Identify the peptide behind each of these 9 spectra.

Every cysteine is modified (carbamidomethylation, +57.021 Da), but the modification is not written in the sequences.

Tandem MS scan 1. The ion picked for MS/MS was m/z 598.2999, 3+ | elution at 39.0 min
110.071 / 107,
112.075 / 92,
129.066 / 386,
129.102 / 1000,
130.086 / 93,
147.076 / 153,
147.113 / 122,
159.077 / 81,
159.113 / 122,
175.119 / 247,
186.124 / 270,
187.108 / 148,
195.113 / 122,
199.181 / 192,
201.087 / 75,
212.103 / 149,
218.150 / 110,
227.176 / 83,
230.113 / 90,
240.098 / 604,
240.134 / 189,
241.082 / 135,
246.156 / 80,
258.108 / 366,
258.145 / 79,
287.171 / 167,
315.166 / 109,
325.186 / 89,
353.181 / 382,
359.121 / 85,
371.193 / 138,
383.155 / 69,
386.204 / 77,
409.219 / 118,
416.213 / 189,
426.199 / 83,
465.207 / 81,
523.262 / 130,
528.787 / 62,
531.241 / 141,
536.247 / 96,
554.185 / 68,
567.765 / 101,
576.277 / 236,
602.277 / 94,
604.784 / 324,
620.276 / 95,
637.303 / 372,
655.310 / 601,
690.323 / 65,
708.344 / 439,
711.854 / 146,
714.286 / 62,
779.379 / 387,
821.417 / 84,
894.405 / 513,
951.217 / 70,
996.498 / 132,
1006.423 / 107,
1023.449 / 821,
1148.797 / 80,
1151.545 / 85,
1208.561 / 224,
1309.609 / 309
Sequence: EQLITGKEDAANNYAR
Chance of being right: 99%
Chemical formula: C75H121N23O28
Explained intensity: 68%
Precursor neutral mass: 1791.878 Da
Assignments:
1023.449: y9
240.098: b2-H2O
655.310: y12 2+
894.405: y8
708.344: y6
779.379: y7
353.181: b3-H2O
637.303: y5
258.108: b2
604.784: y11 2+
1309.609: y12
186.124: GK internal
175.119: y1
576.277: y10 2+
1208.561: y11
199.181: LI-CO internal
240.134: KE-H2O internal
416.213: TGKE internal
287.171: TGK internal
711.854: y13 2+
371.193: b3
241.082: b2-NH3
996.498: b9-H2O
523.262: y4
409.219: y3
315.166: GKE internal
1006.423: y9-NH3
567.765: y10-NH3 2+
620.276: y5-NH3
230.113: a2
1151.545: y10
227.176: LI internal
159.077: TG internal
246.156: y2
258.145: KE internal

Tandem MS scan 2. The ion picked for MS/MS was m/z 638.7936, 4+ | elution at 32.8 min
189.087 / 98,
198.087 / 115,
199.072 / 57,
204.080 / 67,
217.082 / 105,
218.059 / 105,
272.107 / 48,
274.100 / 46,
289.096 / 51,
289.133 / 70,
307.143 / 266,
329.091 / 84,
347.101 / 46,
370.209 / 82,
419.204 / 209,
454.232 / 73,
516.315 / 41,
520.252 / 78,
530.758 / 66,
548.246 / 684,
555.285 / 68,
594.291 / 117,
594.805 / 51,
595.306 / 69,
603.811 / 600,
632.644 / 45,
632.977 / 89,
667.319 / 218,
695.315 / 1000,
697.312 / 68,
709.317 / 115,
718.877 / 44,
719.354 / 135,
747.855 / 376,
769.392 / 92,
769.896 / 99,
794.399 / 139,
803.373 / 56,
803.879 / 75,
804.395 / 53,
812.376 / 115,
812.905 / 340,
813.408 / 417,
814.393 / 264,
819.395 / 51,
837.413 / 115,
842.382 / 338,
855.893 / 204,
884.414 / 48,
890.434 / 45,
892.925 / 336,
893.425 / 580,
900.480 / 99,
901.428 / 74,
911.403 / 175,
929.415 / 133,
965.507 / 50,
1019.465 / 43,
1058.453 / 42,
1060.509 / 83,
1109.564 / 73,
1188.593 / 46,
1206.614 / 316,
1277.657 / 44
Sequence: RFDEFFSEGCAPGSKKDSSLCK
Chance of being right: 99%
Chemical formula: C109H166N30O37S2
Explained intensity: 67%
Source protein: Serotransferrin (TF, P02787)
Species: Homo sapiens
Precursor neutral mass: 2551.145 Da
Assignments:
695.315: b5
548.246: b4
603.811: y11 2+
747.855: y14 2+
842.382: b6
1206.614: y11
307.143: y2
814.393: a6
667.319: a5
419.204: b3
855.893: y16 2+
911.403: b7-H2O
929.415: b7
594.291: y5
812.376: y15 2+
709.317: y6
837.413: y7
218.059: GC internal
217.082: SE internal
189.087: SE-CO internal
329.091: EGC-H2O internal
370.209: PGSK internal
520.252: a4
803.879: y15-H2O 2+ isotope
1109.564: y10
289.133: y5-NH3 2+
595.306: y11-H2O 2+ isotope
555.285: y10 2+
199.072: SE-H2O internal
803.373: y15-H2O 2+
289.096: GCA internal
819.395: y7-H2O
594.805: y11-H2O 2+
965.507: y8
1188.593: y11-H2O
347.101: EGC internal
1277.657: y12
1058.453: b8

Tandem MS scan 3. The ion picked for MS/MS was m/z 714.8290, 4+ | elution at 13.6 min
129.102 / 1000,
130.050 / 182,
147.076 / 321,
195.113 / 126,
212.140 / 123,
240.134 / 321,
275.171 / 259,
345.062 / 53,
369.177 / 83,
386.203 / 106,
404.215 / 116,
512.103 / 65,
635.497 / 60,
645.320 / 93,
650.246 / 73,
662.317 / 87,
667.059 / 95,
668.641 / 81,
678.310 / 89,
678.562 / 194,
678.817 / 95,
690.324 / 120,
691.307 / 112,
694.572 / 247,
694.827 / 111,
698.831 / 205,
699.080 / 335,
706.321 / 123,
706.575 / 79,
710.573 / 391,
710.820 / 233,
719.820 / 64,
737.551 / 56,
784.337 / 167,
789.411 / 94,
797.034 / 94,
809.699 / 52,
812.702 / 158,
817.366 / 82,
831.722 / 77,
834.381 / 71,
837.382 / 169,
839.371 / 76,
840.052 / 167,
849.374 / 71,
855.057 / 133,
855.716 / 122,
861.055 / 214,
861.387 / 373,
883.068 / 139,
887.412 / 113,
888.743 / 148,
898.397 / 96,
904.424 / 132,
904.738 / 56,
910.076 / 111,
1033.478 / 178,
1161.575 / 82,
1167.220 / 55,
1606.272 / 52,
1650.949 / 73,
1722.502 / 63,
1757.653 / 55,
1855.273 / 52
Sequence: KM(+15.99)ASEREGSGSSGTGEQKEDQKEEKQ
Chance of being right: 99%
Chemical formula: C111H186N36O50S
Explained intensity: 45%
Source protein: Stress-70 protein, mitochondrial (HSPA9, P38646)
Species: Homo sapiens
Precursor neutral mass: 2855.287 Da
Assignments:
710.573: p-NH3 4+
861.387: b24 3+
699.080: p-CH4SO 4+ isotope
147.076: y1
275.171: y2
710.820: b15-H2O 2+
861.055: y24 3+
698.831: p-CH4SO 4+
130.050: y1-NH3
1033.478: y8
837.382: y23 3+
784.337: b16 2+
212.140: b2-CH4SO
404.215: y3
887.412: b8-H2O
691.307: b14 2+
910.076: y25 3+
386.203: y3-H2O
789.411: y6
645.320: y10 2+
1161.575: y9
839.371: b17-H2O 2+
719.820: b15 2+

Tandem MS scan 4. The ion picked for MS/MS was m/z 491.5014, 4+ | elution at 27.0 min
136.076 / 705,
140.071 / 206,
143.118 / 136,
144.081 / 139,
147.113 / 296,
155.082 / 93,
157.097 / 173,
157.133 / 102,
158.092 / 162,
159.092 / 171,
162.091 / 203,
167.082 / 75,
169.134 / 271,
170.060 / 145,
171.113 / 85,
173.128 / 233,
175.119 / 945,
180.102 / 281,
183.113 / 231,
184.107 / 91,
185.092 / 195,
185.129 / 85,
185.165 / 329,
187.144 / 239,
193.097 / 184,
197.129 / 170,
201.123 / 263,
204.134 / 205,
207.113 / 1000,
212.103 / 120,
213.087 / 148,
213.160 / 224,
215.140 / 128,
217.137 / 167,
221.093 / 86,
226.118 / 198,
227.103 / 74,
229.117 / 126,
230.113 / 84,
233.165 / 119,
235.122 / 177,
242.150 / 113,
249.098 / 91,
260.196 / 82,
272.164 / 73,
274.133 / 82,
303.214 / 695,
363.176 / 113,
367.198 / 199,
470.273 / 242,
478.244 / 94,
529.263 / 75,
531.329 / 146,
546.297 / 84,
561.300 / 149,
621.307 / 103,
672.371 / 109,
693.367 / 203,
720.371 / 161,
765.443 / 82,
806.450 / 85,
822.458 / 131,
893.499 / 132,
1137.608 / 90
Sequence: SFQTPQHPSFLFQDKR
Chance of being right: 90%
Chemical formula: C90H131N25O25
Explained intensity: 29%
Source protein: Galectin-3-binding protein (LGALS3BP, Q08380)
Species: Homo sapiens
Precursor neutral mass: 1961.976 Da
Assignments:
207.113: a2
175.119: y1
303.214: y2
693.367: y5
158.092: y1-NH3
720.371: PSFLFQ internal
363.176: PQH internal
1137.608: y9
806.450: y6
546.297: y4

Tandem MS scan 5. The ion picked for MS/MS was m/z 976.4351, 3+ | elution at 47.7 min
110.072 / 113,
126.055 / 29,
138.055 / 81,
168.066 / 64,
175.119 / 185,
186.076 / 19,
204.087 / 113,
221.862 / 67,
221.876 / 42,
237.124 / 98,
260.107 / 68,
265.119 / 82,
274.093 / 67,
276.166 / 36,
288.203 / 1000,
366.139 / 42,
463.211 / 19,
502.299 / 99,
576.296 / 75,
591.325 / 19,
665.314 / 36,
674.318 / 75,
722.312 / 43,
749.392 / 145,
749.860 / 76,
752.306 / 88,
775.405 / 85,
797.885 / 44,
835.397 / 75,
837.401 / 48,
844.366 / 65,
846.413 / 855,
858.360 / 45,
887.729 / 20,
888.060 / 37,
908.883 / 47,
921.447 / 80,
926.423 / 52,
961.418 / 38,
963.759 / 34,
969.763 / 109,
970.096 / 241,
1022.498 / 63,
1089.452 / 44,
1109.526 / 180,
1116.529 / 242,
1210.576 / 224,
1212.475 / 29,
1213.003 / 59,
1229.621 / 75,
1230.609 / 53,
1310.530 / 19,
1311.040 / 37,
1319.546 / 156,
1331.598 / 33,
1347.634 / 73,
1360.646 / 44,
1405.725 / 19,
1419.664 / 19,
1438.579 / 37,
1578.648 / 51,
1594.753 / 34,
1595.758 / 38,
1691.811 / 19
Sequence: ATGGYGRTYFSCTSAHTSTGDGTAMITR
Chance of being right: 90%
Chemical formula: C121H187N37O44S2
Explained intensity: 34%
Source protein: Succinate dehydrogenase [ubiquinone] flavoprotein subunit, mitochondrial (SDHA, P31040)
Species: Homo sapiens
Precursor neutral mass: 2926.283 Da
Assignments:
846.413: y8-H2O
1210.576: y12
175.119: y1
1109.526: y11
749.392: y7
110.072: imm H
921.447: y9
674.318: y13 2+
1347.634: y13
1022.498: y10
665.314: y13-H2O 2+
276.166: y2
591.325: y5
Apparently also in the isolation window: VCPPHMLPEDGANLSSAR (2+, m/z 975.96): b2 260.107, b6 722.312, y8 775.405, b7 835.397, y11 1116.529, y12 1229.621, y13 1360.646, y16 1691.811

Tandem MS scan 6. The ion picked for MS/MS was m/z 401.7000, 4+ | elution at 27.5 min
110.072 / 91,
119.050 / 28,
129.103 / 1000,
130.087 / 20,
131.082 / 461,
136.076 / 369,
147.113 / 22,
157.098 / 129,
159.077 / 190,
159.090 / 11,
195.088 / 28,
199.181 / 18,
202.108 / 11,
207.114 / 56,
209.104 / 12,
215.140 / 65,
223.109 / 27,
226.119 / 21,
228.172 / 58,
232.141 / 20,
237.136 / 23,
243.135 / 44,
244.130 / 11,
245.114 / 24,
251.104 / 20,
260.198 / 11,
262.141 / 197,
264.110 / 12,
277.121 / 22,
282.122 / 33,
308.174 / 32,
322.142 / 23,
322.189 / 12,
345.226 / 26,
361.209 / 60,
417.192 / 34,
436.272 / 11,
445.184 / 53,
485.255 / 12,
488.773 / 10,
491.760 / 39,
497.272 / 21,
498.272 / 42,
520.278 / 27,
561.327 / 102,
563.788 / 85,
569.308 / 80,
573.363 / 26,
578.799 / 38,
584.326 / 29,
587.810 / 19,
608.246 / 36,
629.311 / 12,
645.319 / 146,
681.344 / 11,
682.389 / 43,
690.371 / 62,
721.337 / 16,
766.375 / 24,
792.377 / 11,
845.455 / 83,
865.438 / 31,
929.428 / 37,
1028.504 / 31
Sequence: GVSAYSGHYIAHVKD
Chance of being right: 90%
Chemical formula: C72H106N20O22
Explained intensity: 79%
Source protein: Ubiquitin carboxyl-terminal hydrolase 48 (USP48, Q86UV5)
Species: Homo sapiens
Precursor neutral mass: 1602.771 Da
Assignments:
129.103: a2
131.082: SA-CO internal
136.076: imm Y
262.141: y2
159.077: SA internal
645.319: y11 2+
157.098: b2
110.072: imm H
563.788: y10 2+
845.455: y7
569.308: y5
361.209: y3
228.172: VK internal
445.184: YSGH internal
682.389: y6
498.272: y4
491.760: y8 2+
282.122: SGH internal
308.174: AHV internal
195.088: GH internal
223.109: YS-CO internal
520.278: y9 2+
245.114: y2-NH3
322.142: SAY internal
237.136: HV internal
226.119: b3-H2O
251.104: YS internal
264.110: SGH-H2O internal
209.104: AH internal
322.189: IAH internal
485.255: HYIA internal
244.130: b3
436.272: AHVK internal

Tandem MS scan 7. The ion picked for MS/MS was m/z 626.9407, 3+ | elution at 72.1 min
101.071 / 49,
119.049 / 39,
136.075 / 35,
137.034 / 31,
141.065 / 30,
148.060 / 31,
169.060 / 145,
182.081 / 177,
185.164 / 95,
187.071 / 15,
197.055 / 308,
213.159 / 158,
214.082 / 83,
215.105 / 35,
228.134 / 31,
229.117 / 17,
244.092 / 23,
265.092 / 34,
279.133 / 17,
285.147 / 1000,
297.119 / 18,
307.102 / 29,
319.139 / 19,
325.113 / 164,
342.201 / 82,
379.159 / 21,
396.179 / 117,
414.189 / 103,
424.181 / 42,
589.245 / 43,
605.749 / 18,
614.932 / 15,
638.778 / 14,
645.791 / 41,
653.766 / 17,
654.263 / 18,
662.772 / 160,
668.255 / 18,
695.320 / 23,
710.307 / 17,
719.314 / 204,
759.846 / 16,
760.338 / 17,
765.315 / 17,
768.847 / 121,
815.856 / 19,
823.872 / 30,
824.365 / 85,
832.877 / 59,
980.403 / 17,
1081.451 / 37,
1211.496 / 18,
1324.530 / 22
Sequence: (+42.01)-DGQVINETSQHHDDLE
Chance of being right: 99%
Chemical formula: C76H115N23O33
Explained intensity: 37%
Source protein: Vimentin (VIM, P08670)
Species: Homo sapiens
Precursor neutral mass: 1877.800 Da
Assignments:
197.055: b2-H2O
719.314: y12 2+
325.113: b3-H2O
662.772: y11 2+
768.847: y13 2+
824.365: y14-NH3 2+
832.877: y14 2+
101.071: imm Q
424.181: b4-H2O
1081.451: y9
148.060: y1
823.872: y14-H2O 2+
1324.530: y11
605.749: y10 2+
654.263: y11-NH3 2+
710.307: y12-H2O 2+
765.315: y6
980.403: y8
653.766: y11-H2O 2+
760.338: y13-NH3 2+
759.846: y13-H2O 2+
187.071: a2

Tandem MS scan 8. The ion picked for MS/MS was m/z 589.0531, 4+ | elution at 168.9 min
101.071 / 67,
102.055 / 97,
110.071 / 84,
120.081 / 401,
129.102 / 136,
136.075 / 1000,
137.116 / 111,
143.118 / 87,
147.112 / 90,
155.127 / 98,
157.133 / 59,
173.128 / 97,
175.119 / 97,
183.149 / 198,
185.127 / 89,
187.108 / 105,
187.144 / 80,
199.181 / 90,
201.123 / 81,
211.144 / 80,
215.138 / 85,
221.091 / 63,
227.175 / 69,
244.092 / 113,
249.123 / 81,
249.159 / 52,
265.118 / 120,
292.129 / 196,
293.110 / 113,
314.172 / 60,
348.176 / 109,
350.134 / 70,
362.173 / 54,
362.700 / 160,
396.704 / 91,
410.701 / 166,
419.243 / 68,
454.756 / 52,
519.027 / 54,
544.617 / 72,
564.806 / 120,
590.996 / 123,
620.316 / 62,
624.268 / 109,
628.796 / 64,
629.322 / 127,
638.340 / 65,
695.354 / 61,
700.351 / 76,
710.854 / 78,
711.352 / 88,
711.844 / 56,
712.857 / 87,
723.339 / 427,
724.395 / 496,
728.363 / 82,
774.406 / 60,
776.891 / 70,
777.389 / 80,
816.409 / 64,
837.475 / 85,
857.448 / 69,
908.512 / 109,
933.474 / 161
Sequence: DGVTHNVPIYEGYALPHAIMR
Chance of being right: 90%
Chemical formula: C106H161N29O30S
Explained intensity: 62%
Precursor neutral mass: 2352.183 Da
Assignments:
136.075: imm Y
724.395: y6
723.339: b7
183.149: PI-CO internal
292.129: GYA internal
410.701: b8 2+
933.474: b9
362.700: y6 2+
629.322: y11 2+
564.806: y10 2+
265.118: YE-CO internal
293.110: YE internal
624.268: b6
908.512: y8
102.055: imm E
175.119: y1
173.128: VT-CO internal
185.127: AL internal
711.352: y12 2+ isotope
837.475: y7
110.071: imm H
201.123: VT internal
211.144: PI internal
710.854: y12 2+
350.134: YEG internal
419.243: y3
221.091: GY internal
620.316: y11-H2O 2+
314.172: y5 2+
157.133: AL-CO internal
362.173: b7 2+
454.756: y8 2+

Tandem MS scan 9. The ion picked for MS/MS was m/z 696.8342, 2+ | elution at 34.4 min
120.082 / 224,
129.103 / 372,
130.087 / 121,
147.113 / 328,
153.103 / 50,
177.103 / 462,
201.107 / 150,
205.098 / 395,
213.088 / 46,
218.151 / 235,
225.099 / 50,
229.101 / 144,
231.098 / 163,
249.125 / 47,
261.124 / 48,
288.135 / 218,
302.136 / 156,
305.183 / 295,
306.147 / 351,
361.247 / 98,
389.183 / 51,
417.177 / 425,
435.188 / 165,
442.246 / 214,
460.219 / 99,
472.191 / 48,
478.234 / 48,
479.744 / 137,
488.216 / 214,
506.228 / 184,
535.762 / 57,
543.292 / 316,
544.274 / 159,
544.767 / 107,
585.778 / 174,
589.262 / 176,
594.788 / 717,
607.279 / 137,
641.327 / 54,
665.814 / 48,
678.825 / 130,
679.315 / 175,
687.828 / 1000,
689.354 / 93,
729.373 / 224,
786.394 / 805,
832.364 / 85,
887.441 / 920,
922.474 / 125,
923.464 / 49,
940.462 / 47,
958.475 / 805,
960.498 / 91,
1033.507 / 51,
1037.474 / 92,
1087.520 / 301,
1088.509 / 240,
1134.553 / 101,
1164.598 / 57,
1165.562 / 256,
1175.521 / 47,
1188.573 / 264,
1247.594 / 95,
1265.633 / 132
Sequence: GFTEATGWTHSAK
Chance of being right: 99%
Chemical formula: C62H89N17O20
Explained intensity: 80%
Source protein: Lysyl oxidase homolog 3 (LOXL3, P58215)
Species: Homo sapiens
Precursor neutral mass: 1391.654 Da
Assignments:
687.828: p-H2O 2+
887.441: y8
958.475: y9
786.394: y7
594.788: y11 2+
177.103: a2
417.177: b4-H2O
205.098: b2
129.103: y1-H2O
306.147: b3
147.113: y1
543.292: y5
1087.520: y10
305.183: y3
1188.573: y11
218.151: y2
120.082: imm F
729.373: y6
288.135: b3-H2O
442.246: y4
488.216: b5-H2O
506.228: b5
589.262: b6-H2O
585.778: y11-H2O 2+
435.188: b4
231.098: TE internal
302.136: TEA internal
479.744: y9 2+
607.279: b6
130.087: y1-NH3
832.364: b8-H2O
225.099: HS internal
478.234: a5
249.125: FT internal
1175.521: b11
940.462: y9-H2O
213.088: TE-H2O internal

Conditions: The sample originates from Homo sapiens. The peptide ions were fragmented by HCD.